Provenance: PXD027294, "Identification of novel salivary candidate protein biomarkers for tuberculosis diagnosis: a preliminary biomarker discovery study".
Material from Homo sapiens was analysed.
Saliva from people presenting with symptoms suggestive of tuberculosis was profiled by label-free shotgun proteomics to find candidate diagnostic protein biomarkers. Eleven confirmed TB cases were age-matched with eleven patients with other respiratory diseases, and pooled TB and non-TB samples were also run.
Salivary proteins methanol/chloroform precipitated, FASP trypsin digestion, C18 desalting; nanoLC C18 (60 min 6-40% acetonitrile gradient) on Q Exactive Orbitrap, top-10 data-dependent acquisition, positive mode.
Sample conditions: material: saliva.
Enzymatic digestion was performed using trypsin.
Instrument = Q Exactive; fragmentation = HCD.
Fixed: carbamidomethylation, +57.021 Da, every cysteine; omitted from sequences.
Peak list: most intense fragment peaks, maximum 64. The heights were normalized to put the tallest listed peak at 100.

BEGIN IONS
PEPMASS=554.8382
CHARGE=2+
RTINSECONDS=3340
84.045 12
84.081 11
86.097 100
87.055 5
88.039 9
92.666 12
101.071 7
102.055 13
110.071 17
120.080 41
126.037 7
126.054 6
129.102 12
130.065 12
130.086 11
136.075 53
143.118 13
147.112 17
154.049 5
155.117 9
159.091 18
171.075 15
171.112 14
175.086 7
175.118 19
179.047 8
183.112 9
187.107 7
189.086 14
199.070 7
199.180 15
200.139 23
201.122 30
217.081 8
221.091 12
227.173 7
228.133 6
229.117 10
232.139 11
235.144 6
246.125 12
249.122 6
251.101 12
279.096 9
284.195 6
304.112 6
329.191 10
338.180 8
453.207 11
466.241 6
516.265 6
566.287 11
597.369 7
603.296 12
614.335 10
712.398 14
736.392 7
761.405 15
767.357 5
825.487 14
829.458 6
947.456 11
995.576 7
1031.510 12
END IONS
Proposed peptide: LGLLDSHLIK
Est. probability: 95%
Not ruled out: none
Mods: none
Precursor error: -3.0 ppm
Share of listed intensity explained: 33%
Backbone bonds with an ion: 7 of 9
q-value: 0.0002
Protein match: 14-3-3 protein sigma (SFN, P31947)
Protein positions: 100-109
Protein's organism: Homo sapiens
Cleavage: one end was not made by the enzyme
Order not fixed by the main ion series: S6-H7
Peak labels: immonium K-NH3 = 84.081, immonium L/I = 86.097, immonium D = 88.039, immonium H = 110.071, y1-H2O = 129.102, y1-NH3 = 130.086, a2 = 143.118, y1 = 147.112, b2 = 171.112, b3 = 284.195, int SHL = 338.180, int LDSH = 453.207, y5 = 597.369, y6 = 712.398, b7 = 736.392, y7 = 825.487, y9 = 995.576